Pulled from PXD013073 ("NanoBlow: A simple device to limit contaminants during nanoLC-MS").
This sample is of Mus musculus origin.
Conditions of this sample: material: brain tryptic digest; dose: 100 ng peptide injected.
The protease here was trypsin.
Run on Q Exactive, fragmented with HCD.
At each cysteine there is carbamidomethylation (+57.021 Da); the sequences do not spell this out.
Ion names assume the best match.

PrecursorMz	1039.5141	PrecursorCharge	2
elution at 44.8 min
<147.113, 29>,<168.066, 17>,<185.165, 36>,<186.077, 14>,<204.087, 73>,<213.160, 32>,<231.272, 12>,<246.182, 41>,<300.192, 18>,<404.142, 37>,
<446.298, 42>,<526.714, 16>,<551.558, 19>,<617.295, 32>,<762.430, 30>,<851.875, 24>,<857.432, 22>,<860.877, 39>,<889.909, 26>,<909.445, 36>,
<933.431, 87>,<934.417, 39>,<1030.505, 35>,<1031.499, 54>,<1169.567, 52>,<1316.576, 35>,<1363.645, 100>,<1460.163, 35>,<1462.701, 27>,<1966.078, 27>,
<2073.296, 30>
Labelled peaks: y1 = 147.113 | y2 = 246.182 | y4 = 446.298 | y7 = 762.430 | y10 = 1169.567 | y12 = 1363.645 | y13 = 1462.701 | y16++ = 889.909 | y17++ = 933.431 | b2 = 213.160 | b3 = 300.192 | b9 = 909.445 | b12 = 1316.576 | a2 = 185.165 | prec-H2O++ = 1030.505 | SSND internal = 404.142
Peptide call: IVSSNDVGHDEYSTQSLVK (confidence 0.99)
Theoretical neutral mass: 2076.9964 Da; Precursor mass error: +8.3 ppm; Share of listed intensity explained: 59%; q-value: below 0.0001; Source protein: Spectrin beta chain, non-erythrocytic 1 (Sptbn1, Q62261); Residues: 766-784; Taxon: Mus musculus; Precursor neutral mass: 2077.014 Da